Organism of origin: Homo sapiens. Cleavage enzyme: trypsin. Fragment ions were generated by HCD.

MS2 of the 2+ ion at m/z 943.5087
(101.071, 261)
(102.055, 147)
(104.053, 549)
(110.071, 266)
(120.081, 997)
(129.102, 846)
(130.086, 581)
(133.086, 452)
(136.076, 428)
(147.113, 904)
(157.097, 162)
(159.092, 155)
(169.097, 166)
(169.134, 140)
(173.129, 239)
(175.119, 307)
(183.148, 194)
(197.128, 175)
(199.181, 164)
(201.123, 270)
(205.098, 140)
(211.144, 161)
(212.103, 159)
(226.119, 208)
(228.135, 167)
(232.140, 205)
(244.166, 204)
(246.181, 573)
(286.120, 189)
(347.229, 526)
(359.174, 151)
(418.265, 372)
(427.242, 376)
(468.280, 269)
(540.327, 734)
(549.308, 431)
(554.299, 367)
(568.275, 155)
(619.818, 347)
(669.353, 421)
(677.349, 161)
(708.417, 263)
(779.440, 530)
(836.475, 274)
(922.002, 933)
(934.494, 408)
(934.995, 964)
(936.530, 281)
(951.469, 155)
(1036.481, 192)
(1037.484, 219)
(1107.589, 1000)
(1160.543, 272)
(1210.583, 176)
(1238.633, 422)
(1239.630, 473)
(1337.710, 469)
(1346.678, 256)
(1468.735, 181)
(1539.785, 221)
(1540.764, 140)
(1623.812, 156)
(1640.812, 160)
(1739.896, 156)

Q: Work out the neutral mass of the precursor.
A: 1885.003 Da; that is (m/z − 1.00728) times 2.

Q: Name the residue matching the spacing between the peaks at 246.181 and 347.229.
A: Spacing 101.048 -> threonine (T), residue mass 101.048.

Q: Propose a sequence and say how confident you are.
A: [Carbamyl]-LNRLPAAGVGDMVMATVK
ID confidence: 0.99
Runners-up: nothing close

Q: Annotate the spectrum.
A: 104.05 -> imm(M) | 129.10 -> a1 | 130.09 -> y1-NH3 | 147.11 -> y1 | 157.10 -> b1 | 169.10 -> PA internal | 173.13 -> TV-CO internal | 183.15 -> LP-CO internal | 201.12 -> TV internal | 211.14 -> LP internal | 228.14 -> AGV internal | 246.18 -> y2 | 347.23 -> y3 | 418.27 -> y4 | 427.24 -> b3 | 468.28 -> b9²⁺ | 540.33 -> b4 | 549.31 -> y5 | 554.30 -> b11²⁺ | 619.82 -> b12²⁺ | 669.35 -> b13²⁺ | 708.42 -> b6 | 836.48 -> b8 | 934.49 -> precursor-H2O²⁺ | 935.00 -> precursor-NH3²⁺ | 951.47 -> y9 | 1107.59 -> b11 | 1238.63 -> b12 | 1239.63 -> b12 iso1 | 1337.71 -> b13 | 1346.68 -> y14 | 1468.74 -> b14 | 1539.79 -> b15 | 1623.81 -> b16-NH3 | 1640.81 -> b16 | 1739.90 -> b17

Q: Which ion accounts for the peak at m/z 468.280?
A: The signal at m/z 468.280 corresponds to b9²⁺, namely the first 9 residues (LNRLPAAGV), charge 2+.